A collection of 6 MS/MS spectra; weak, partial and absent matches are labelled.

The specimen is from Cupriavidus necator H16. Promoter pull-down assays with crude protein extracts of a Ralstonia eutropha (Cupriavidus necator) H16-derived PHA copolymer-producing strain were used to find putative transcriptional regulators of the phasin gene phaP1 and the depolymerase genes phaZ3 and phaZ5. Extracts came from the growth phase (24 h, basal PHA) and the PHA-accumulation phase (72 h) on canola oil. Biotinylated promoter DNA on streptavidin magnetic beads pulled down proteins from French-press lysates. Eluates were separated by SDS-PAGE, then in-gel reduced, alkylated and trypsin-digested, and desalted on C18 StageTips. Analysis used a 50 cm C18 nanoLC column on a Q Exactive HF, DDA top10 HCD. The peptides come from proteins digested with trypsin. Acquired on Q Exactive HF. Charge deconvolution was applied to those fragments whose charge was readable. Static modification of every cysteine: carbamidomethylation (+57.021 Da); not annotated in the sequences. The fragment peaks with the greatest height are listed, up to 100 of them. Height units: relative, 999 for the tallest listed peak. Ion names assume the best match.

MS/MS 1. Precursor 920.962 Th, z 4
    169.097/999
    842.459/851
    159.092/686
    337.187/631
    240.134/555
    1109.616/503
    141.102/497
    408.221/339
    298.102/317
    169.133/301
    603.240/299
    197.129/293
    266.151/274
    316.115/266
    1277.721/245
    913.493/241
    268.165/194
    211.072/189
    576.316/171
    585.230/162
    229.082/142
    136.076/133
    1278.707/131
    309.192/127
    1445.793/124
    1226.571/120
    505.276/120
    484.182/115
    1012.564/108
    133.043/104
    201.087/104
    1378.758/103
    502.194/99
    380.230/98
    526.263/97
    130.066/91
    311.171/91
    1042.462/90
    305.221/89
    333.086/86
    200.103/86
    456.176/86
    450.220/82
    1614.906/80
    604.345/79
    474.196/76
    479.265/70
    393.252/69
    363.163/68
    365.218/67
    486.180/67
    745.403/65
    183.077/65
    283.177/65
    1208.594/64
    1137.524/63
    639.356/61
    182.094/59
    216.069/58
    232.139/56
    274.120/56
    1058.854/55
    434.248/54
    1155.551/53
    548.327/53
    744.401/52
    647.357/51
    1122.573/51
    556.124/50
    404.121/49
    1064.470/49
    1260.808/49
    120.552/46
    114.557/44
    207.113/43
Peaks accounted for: 182.094: y3^2, 450.220: y4, 745.403: y7, 842.459: y8, 913.493: y9, 1012.564: y10, 1109.616: y11, 1277.721: y13, 639.356: y13^2, 1445.793: y15, 229.082: b2, 316.115: b3, 502.194: b4, 603.240: b5, 130.066: y2-NH3^2, 211.072: b2-H2O, 298.102: b3-H2O, 484.182: b4-H2O, 585.230: b5-H2O, 201.087: a2, 474.196: a4, 240.134: internal-APA, 266.151: internal-PAP, 268.165: internal-APV, 311.171: internal-APAA, 333.086: internal-CDG, 337.187: internal-PAAP, 365.218: internal-PAPV, 404.121: internal-CDGA, 408.221: internal-PAAPA, 505.276: internal-PAAPAP, 526.263: internal-PATANA, 133.043: imm(C(cam)), 159.092: imm(W)
Peptide call: [+26.0157]-DSSWTPATANALCDGALAPAAPAPAPAPVAPPVVSSEK, probability 40%

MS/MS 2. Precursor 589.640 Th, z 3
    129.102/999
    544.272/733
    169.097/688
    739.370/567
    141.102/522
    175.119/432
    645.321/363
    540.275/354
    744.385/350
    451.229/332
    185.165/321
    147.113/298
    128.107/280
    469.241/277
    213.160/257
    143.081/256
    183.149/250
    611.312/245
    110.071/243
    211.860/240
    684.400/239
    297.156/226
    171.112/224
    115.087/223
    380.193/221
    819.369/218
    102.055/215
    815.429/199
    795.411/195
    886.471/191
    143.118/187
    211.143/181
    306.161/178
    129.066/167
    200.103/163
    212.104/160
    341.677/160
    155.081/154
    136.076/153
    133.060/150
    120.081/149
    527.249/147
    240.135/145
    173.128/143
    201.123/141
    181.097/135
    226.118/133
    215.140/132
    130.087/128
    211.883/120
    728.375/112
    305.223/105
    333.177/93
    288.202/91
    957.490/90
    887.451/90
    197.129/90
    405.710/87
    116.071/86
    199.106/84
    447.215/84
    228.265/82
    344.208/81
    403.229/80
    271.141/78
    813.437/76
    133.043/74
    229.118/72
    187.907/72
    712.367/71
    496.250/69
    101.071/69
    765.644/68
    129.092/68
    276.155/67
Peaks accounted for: 147.113: y1, 276.155: y2, 333.177: y3, 447.215: y4, 544.272: y5, 645.321: y6, 744.385: y7, 815.429: y8, 886.471: y9, 957.490: y10, 169.097: b2, 240.135: b3, 297.156: b4, 469.241: b6, 540.275: b7, 611.312: b8, 739.370: b10, 129.102: y1-H2O, 130.087: y1-NH3, 527.249: y5-NH3, 380.193: b5-H2O, 451.229: b6-H2O, 141.102: a2, 101.071: internal-AG-CO, 115.087: internal-AA-CO, 129.066: internal-AG, 143.081: internal-AA, 143.118: internal-AV-CO, 171.112: internal-AV, 173.128: internal-VT-CO, 181.097: internal-TP-H2O, 199.106: internal-TP, 200.103: internal-AAG, 201.123: internal-VT, 212.104: internal-PN, 271.141: internal-AAAG, 102.055: imm(E)
Peptide call: [+26.0157]-AAAGTAAAAGAAAAVTPNGEK, probability 90%
Matched intensity: 63%; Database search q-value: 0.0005; Protein match: Hypothetical membrane associated protein (H16_A2637, Q0K8F2); Location: 41-61; Protein's organism: Cupriavidus necator

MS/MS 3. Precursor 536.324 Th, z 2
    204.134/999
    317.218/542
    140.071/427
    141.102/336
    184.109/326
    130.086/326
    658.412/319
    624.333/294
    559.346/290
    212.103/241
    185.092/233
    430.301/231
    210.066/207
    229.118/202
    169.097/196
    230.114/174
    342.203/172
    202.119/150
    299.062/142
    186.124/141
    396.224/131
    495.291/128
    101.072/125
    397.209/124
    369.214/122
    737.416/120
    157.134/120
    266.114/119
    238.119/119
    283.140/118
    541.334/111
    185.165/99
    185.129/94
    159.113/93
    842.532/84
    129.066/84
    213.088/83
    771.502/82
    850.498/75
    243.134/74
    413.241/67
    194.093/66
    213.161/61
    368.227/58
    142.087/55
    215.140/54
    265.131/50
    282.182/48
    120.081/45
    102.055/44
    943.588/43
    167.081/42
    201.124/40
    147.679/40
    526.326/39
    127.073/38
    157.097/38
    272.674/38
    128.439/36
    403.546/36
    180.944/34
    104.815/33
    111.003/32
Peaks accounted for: none
Peptide call: not identified

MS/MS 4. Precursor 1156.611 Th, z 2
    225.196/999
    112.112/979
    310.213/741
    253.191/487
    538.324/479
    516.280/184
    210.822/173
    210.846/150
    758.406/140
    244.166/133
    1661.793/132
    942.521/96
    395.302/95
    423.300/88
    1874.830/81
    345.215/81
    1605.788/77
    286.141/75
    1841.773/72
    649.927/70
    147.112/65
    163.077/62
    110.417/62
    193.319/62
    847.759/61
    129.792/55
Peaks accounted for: 147.112: y1, 244.166: y2, 345.215: y3, 516.280: y5, 758.406: y7, 942.521: y9, 1661.793: y16, 253.191: b2, 310.213: b3, 423.300: b4, 538.324: b5, 112.112: a1, 225.196: a2, 395.302: a4, 286.141: internal-GID
Peptide call: [+26.0157]-IIGIDLGTTNSCVAILEGNTPK, probability 90%
Matched intensity: 84%; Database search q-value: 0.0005; Protein match: Chaperone protein DnaK (dnaK, Q0K757); Location: 4-25; Protein's organism: Cupriavidus necator

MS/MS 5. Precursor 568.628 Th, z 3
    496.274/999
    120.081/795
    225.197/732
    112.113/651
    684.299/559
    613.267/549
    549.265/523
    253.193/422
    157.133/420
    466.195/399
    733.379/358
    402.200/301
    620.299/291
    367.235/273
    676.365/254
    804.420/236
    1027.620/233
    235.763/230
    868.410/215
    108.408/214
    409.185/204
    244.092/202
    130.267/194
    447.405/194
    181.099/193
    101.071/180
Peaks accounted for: 466.195: y4, 613.267: y5, 684.299: y6, 868.410: y8, 253.193: b2, 367.235: b3, 496.274: b4, 402.200: y4-CH4SO, 549.265: y5-CH4SO, 620.299: y6-CH4SO, 804.420: y8-CH4SO, 676.365: b6-H2O, 112.113: a1, 225.197: a2, 244.092: internal-NE, 120.081: imm(F)
Peptide call: [+26.0157]-IINEPTAAALAFGM[+15.9949]DK, probability 40%

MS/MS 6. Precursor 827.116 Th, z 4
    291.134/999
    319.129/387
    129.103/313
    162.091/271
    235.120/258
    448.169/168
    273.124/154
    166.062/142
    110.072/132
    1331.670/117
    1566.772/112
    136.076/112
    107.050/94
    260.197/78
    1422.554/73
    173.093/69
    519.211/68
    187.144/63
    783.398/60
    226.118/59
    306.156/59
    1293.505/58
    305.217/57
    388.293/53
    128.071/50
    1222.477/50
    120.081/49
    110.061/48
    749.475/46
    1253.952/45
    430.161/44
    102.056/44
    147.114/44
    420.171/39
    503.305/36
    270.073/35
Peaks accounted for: 147.114: y1, 260.197: y2, 388.293: y3, 1331.670: y11, 783.398: y13^2, 319.129: b2, 448.169: b3, 519.211: b4, 129.103: y1-H2O, 430.161: b3-H2O, 128.071: a1, 291.134: a2, 420.171: a3, 173.093: internal-AT, 235.120: internal-PH, 306.156: internal-PHA, 102.056: imm(E), 110.072: imm(H), 120.081: imm(F), 136.076: imm(Y)
Peptide call: [+26.0157]-EYEATLEECCAKDDPHACYSTVFDKLK, probability 40%